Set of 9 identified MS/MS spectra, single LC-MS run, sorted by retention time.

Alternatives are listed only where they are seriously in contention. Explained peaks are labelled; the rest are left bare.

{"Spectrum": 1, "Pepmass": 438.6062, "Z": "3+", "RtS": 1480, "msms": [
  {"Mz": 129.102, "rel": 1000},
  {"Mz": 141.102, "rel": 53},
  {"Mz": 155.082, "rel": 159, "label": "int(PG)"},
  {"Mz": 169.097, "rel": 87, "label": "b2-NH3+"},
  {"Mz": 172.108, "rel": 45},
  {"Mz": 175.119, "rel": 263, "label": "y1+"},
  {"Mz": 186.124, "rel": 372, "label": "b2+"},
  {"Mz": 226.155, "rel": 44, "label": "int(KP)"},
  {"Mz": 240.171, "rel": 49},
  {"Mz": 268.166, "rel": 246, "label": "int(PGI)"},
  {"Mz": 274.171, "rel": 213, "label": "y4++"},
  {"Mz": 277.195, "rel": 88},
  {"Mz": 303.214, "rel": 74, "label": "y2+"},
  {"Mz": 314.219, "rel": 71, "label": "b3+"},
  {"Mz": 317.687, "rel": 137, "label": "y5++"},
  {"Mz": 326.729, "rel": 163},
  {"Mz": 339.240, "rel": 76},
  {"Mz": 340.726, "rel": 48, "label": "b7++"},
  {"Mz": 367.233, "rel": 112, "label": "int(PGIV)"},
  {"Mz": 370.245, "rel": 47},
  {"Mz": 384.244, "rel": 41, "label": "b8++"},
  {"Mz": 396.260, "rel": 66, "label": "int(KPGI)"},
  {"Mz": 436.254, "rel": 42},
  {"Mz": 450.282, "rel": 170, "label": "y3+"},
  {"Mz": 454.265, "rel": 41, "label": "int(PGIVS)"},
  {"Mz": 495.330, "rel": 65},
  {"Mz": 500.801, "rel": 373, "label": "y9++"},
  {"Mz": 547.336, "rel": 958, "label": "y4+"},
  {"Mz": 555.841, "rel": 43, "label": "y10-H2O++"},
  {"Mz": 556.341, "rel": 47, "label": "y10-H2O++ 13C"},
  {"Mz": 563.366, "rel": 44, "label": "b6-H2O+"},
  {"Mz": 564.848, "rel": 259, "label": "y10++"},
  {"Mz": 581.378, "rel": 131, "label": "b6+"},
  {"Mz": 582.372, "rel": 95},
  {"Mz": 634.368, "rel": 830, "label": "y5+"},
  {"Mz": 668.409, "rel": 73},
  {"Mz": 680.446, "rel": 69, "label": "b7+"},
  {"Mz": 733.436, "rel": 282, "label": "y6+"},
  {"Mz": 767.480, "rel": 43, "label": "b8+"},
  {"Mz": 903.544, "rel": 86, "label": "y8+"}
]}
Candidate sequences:
1) GKKPGIVSPFKR (confidence 0.99)
Theoretical neutral mass: 1312.7979 Da
Explained intensity: 75%
Observed mass: 1312.797 Da

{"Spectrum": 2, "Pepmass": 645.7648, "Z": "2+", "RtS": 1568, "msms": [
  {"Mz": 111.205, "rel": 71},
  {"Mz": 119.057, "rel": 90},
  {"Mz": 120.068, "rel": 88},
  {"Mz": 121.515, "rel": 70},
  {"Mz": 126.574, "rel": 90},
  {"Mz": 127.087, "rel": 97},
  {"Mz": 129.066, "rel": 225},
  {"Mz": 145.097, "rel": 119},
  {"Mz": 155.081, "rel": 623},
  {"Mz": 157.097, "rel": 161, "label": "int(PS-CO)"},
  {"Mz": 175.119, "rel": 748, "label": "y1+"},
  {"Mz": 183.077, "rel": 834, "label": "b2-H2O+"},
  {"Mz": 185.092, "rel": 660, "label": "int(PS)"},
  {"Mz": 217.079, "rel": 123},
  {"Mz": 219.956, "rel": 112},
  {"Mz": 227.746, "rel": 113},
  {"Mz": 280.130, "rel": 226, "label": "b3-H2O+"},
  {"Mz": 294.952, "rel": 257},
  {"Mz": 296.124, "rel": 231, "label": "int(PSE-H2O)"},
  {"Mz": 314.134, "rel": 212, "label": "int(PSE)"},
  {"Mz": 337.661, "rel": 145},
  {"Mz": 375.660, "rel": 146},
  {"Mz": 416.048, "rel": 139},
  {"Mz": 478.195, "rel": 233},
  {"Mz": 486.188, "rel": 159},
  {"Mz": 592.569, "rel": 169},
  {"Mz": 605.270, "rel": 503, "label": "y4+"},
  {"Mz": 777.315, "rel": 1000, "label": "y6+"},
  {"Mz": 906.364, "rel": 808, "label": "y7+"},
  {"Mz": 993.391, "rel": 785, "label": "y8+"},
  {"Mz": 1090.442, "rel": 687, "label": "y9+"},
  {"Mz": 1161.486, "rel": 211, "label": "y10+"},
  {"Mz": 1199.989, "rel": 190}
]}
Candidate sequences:
1) [+42.0106]-SAPSEGDEWDR (confidence 0.99)
Theoretical neutral mass: 1289.5160 Da
Explained intensity: 68%
Observed mass: 1289.515 Da

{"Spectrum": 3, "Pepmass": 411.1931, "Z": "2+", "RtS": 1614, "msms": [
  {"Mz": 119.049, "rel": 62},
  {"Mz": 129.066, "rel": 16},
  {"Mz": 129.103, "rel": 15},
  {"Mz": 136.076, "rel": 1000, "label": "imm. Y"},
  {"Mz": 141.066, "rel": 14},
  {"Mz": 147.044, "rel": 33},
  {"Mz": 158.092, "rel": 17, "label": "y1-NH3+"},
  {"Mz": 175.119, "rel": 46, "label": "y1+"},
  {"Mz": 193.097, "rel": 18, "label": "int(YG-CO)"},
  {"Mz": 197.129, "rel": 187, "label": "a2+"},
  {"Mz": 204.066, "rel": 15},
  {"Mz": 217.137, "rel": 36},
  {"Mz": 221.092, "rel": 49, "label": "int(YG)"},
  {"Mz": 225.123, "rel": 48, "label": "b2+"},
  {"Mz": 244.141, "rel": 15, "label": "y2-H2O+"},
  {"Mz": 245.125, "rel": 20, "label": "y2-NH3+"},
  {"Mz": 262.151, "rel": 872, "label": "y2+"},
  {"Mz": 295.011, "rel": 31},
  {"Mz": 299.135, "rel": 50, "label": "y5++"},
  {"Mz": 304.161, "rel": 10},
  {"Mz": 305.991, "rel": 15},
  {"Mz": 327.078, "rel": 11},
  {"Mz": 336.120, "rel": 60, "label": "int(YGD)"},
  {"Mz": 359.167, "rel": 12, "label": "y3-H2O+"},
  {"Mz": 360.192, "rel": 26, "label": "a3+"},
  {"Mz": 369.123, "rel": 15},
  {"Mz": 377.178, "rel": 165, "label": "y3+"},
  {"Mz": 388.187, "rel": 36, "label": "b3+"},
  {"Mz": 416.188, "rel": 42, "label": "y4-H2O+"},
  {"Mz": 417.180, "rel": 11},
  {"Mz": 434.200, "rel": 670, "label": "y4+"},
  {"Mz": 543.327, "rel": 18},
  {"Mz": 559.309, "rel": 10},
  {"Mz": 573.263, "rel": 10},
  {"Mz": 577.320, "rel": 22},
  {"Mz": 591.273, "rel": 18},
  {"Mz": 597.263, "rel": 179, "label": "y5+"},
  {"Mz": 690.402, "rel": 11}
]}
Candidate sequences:
1) [-17.0265]-QLYGDSR (confidence 0.99)
Theoretical neutral mass: 820.3715 Da
Explained intensity: 90%
Observed mass: 820.372 Da

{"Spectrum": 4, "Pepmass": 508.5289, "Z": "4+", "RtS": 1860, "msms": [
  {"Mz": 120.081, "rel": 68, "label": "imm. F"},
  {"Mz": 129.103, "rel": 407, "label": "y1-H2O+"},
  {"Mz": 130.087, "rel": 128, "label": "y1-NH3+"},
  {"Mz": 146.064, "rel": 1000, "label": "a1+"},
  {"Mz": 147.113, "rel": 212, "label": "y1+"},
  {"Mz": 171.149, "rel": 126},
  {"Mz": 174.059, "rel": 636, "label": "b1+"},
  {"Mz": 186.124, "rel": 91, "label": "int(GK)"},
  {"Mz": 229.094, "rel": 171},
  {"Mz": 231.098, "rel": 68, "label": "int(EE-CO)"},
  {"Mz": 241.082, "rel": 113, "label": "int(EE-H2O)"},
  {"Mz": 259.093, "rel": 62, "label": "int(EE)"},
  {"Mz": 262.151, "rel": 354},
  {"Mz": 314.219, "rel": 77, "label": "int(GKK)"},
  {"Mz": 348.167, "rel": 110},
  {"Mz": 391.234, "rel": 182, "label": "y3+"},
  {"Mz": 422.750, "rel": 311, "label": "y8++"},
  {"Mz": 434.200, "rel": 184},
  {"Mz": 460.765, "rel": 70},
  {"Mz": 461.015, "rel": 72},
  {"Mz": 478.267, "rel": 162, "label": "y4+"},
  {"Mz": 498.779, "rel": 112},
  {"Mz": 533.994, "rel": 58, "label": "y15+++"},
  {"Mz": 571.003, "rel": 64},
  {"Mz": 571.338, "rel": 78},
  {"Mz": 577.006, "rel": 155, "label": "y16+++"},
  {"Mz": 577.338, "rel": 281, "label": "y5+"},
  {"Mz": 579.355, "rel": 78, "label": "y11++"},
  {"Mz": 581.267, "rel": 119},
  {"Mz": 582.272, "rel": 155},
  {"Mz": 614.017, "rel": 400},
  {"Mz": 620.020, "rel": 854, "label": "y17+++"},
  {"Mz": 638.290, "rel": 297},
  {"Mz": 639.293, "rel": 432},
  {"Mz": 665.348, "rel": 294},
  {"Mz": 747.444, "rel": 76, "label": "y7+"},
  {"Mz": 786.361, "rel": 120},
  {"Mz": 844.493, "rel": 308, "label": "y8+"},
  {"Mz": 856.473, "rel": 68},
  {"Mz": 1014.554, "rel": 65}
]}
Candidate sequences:
1) [+42.0106]-MEEEGKKGKKPGIVSPFK (confidence 0.99)
Theoretical neutral mass: 2030.0870 Da
Explained intensity: 62%
Observed mass: 2030.086 Da

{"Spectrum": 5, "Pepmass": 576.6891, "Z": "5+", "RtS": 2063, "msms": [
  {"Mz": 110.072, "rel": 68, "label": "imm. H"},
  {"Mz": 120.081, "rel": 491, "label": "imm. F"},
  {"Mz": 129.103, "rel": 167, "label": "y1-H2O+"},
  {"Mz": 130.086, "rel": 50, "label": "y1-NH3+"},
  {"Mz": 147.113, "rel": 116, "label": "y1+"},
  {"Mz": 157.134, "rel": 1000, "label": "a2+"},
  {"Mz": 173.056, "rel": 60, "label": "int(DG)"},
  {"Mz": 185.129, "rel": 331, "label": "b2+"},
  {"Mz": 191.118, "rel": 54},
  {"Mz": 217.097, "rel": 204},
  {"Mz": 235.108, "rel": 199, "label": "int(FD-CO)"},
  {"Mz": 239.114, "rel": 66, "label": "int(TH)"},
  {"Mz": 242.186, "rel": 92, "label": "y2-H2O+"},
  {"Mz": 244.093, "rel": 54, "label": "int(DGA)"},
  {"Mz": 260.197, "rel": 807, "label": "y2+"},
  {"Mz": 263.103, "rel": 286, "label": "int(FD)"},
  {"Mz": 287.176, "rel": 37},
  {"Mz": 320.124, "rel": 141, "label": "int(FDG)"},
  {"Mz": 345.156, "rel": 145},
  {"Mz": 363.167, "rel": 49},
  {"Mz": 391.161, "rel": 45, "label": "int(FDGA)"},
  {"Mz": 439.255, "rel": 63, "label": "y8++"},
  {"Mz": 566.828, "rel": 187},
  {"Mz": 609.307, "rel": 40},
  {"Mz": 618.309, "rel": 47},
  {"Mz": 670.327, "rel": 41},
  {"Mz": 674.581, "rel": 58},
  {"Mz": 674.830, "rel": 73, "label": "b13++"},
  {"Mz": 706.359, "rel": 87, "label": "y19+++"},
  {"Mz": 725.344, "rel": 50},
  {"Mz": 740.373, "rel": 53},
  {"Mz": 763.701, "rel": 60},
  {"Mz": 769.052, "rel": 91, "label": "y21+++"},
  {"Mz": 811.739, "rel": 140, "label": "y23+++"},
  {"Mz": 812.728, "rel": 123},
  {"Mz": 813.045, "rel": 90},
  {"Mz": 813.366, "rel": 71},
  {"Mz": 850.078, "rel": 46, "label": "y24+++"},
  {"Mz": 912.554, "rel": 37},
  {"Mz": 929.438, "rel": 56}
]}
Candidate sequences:
1) AIFDGASTPTHHLSLHSDDSSTKVDIK (confidence 0.90)
Theoretical neutral mass: 2878.4097 Da
Explained intensity: 76%
Observed mass: 2878.409 Da

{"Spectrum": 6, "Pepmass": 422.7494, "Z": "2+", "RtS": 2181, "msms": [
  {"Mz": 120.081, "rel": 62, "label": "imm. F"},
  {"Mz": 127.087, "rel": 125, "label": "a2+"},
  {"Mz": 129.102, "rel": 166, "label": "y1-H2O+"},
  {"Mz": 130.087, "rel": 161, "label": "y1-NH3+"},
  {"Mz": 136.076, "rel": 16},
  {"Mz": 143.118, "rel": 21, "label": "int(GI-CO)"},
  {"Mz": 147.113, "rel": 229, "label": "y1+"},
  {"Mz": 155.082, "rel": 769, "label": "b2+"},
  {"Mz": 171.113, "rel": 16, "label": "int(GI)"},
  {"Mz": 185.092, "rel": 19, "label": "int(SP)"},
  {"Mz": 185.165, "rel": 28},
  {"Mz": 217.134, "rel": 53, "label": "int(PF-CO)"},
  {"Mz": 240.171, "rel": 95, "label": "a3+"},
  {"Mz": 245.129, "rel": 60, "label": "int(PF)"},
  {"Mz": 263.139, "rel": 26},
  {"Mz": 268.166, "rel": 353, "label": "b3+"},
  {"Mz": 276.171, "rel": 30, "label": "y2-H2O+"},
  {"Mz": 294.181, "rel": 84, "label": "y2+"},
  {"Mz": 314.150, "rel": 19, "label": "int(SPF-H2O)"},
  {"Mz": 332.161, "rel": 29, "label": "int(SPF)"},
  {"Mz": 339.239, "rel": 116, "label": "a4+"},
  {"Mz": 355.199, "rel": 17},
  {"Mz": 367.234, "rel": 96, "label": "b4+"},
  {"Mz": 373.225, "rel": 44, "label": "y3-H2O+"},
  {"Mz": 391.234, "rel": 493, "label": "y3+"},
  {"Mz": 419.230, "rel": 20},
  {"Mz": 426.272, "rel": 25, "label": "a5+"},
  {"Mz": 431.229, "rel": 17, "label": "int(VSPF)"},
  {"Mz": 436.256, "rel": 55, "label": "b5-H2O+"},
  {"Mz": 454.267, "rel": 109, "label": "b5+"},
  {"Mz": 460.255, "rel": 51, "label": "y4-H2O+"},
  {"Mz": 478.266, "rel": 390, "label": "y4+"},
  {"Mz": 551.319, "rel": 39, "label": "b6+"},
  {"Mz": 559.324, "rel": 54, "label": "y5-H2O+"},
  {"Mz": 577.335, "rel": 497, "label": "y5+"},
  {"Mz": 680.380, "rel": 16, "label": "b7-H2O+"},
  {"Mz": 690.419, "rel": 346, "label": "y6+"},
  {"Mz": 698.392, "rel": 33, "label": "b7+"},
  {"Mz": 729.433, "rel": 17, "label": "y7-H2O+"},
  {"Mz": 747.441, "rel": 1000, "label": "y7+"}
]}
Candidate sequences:
1) PGIVSPFK (confidence 0.99)
Theoretical neutral mass: 843.4854 Da
Explained intensity: 98%
Observed mass: 843.484 Da

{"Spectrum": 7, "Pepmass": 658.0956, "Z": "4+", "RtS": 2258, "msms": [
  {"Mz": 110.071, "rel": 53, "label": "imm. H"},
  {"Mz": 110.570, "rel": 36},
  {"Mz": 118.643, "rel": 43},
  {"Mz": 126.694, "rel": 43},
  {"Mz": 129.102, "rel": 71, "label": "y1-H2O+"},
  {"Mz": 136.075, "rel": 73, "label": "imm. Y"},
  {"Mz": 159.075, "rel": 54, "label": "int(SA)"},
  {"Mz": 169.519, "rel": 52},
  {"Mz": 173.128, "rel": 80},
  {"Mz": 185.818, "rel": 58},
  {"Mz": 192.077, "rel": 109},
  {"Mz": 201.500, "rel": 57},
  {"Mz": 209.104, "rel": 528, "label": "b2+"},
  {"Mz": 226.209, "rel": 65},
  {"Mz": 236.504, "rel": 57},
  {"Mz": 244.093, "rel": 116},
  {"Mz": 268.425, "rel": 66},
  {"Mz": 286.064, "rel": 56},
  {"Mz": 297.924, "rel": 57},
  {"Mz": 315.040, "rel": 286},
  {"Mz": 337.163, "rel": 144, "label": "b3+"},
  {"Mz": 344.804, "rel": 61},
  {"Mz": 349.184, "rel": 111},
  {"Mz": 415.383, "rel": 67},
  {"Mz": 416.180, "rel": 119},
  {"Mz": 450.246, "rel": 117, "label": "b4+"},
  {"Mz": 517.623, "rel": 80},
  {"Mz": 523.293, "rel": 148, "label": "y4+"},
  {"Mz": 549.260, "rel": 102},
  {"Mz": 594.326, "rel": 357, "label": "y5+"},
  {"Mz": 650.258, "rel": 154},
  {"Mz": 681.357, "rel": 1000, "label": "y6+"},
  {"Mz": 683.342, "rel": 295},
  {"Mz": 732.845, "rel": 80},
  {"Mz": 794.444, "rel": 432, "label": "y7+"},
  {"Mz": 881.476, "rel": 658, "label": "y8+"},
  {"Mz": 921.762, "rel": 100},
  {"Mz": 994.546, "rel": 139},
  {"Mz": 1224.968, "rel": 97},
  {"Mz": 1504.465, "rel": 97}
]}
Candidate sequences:
1) AHQLPGHLTQEHDAVLSLSAYNVK picked at isotope +1 (confidence 0.90)
Theoretical neutral mass: 2627.3456 Da
Explained intensity: 58%
Observed mass: 2628.353 Da (M+1 peak)

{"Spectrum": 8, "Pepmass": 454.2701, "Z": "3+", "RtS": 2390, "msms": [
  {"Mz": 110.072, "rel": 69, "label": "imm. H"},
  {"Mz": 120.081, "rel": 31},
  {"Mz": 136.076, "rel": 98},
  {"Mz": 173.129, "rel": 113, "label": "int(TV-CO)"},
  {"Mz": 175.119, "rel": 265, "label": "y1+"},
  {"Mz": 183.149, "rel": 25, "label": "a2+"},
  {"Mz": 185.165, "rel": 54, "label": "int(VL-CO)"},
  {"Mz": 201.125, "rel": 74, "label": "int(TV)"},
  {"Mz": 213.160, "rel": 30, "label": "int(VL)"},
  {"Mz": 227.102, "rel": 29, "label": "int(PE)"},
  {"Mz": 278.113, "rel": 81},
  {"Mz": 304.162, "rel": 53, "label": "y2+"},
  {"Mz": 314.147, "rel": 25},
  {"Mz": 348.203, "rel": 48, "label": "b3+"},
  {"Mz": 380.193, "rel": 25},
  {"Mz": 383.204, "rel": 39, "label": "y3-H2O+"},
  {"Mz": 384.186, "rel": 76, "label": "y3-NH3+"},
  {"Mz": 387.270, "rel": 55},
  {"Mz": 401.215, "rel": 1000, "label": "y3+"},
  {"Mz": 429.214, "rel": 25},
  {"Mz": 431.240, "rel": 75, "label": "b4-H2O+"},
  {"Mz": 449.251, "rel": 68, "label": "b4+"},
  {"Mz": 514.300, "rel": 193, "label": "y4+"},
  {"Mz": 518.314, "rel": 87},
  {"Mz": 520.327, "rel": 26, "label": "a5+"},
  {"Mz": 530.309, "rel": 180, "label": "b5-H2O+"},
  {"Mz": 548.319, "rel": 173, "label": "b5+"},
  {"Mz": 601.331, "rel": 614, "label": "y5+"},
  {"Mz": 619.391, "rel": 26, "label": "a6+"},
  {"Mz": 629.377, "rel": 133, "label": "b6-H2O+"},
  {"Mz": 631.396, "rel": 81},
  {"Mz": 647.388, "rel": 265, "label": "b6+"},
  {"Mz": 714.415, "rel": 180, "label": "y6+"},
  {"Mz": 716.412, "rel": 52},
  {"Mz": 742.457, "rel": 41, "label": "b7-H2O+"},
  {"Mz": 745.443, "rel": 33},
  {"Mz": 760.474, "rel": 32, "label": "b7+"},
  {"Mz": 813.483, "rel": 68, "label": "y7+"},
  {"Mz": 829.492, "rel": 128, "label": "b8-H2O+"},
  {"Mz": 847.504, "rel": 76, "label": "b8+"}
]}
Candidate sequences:
1) PLHTVVLSLPER (confidence 0.99)
Theoretical neutral mass: 1359.7874 Da
Explained intensity: 88%
Observed mass: 1359.788 Da

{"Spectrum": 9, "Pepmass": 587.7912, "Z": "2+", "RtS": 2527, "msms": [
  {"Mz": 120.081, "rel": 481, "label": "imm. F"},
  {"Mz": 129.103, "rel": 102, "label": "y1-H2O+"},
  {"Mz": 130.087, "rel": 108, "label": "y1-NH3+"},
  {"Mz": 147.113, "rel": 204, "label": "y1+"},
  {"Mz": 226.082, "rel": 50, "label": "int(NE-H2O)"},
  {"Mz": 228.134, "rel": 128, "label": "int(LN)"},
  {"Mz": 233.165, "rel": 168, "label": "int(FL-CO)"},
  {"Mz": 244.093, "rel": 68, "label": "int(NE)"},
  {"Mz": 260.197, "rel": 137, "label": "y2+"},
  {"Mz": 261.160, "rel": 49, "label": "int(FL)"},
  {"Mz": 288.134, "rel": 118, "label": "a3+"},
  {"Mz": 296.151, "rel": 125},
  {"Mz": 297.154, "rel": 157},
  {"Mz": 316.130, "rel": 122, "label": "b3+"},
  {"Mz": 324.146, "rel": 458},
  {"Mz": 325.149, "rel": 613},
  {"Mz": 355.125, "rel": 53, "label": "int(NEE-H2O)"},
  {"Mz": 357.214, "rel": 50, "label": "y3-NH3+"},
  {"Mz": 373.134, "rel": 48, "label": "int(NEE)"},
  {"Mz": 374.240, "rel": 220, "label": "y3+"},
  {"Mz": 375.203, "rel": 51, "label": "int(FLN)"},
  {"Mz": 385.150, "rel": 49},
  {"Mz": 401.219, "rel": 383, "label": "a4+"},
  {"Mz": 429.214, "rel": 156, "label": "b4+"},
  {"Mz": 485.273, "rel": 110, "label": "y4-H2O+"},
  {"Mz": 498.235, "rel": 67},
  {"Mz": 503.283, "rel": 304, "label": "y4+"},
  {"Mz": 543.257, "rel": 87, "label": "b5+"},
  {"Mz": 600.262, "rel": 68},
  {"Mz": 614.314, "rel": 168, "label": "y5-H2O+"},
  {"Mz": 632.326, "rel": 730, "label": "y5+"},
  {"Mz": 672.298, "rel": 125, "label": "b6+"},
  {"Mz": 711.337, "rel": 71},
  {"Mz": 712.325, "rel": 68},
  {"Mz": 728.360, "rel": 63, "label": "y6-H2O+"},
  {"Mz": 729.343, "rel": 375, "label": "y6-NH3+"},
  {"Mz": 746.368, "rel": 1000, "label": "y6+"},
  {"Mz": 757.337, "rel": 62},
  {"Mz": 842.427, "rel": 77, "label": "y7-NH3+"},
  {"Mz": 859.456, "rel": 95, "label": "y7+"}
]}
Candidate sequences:
1) [-17.0265]-QGFLNEENLK (confidence 0.99)
Theoretical neutral mass: 1173.5666 Da
Explained intensity: 77%
Observed mass: 1173.568 Da

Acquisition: The sample was sourced from Homo sapiens. Peptides were produced with trypsin as the protease. Fragmentation by HCD.